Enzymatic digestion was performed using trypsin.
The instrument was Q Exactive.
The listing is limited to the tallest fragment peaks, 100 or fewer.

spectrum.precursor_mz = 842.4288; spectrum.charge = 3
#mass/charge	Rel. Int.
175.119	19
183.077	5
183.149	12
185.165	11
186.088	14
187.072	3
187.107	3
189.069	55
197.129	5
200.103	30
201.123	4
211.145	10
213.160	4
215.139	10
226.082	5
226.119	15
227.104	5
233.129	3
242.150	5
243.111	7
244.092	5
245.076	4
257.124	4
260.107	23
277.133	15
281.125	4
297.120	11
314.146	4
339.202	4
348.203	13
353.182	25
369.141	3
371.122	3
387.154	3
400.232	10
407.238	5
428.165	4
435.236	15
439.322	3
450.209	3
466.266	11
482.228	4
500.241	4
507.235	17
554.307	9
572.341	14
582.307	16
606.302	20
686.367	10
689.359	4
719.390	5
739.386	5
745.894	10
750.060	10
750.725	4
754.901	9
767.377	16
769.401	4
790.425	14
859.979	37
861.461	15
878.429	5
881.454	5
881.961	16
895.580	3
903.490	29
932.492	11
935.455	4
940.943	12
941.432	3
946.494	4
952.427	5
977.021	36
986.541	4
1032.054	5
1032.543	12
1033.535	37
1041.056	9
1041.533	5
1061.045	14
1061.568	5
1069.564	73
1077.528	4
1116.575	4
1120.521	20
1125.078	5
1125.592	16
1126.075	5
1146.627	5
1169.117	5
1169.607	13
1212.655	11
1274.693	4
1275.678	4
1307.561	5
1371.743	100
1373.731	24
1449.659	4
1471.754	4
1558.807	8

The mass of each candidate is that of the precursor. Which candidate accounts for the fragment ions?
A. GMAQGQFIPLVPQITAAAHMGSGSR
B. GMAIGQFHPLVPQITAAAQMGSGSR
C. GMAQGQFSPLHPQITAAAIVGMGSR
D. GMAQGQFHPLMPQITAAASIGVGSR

(C)

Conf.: almost certain
Fragment annotation:
175.119	y1
183.149	internal-PL-CO
185.165	internal-IV-CO
186.088	internal-QG
189.069	b2
197.129	internal-IT-H2O
200.103	internal-AQ
211.145	internal-PL
213.160	internal-IV
215.139	internal-IT
226.119	internal-PQ
242.150	internal-QI
257.124	internal-AQG
260.107	b3
314.146	internal-QGQ
339.202	internal-PQI
348.203	internal-PLH
428.165	b5-NH3
435.236	internal-SPLH
450.209	y4
507.235	y5
606.302	y6
686.367	y14++
719.390	y7
745.894	y15-H2O++
754.901	y15++
790.425	y8
859.979	y17++
861.461	y9
903.490	y18++
932.492	y10
977.021	y19++
1032.054	y20-H2O++
1032.543	y20-NH3++
1033.535	y11
1041.056	y20++
1061.045	y21-NH3++
1069.564	y21++
1125.078	y22-NH3++
1146.627	y12
1169.117	y23++
1274.693	y13
1371.743	y14